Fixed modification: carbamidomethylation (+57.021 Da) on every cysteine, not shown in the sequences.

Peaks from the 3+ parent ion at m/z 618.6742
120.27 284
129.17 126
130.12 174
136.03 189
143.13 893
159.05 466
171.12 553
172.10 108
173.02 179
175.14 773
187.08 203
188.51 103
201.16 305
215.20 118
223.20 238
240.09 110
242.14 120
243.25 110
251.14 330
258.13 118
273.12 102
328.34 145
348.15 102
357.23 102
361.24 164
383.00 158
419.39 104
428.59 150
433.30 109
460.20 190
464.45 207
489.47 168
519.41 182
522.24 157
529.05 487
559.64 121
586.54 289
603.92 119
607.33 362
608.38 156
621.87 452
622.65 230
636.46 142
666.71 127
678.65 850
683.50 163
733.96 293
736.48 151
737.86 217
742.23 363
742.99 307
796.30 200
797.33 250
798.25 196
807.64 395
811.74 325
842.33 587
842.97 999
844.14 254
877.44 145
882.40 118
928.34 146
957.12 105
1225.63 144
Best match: AVAEQLADEAAELVLRR
Confidence in the match: 0.99
Theoretical neutral mass: 1853.0007 Da
Intensity explained: 35%
Cleavages seen: 8 of 16
Neutral mass: 1853.001 Da
What each peak is: a2 at 143.13, y12(2+) at 678.65, y1 at 175.14, y15(2+) at 842.33, b2 at 171.12, y9(2+) at 529.05, y11(2+) at 621.87, y13(2+) at 742.23, y10(2+) at 586.54, y8(2+) or b9(2+) at 464.45, b7 at 683.50, b3 at 242.14

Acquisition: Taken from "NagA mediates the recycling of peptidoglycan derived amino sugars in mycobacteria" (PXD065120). The origin of the sample is Mycolicibacterium smegmatis. The protease used was trypsin. The data come from Orbitrap Fusion. Fragments were measured at unit resolution, so match them within 0.5 m/z.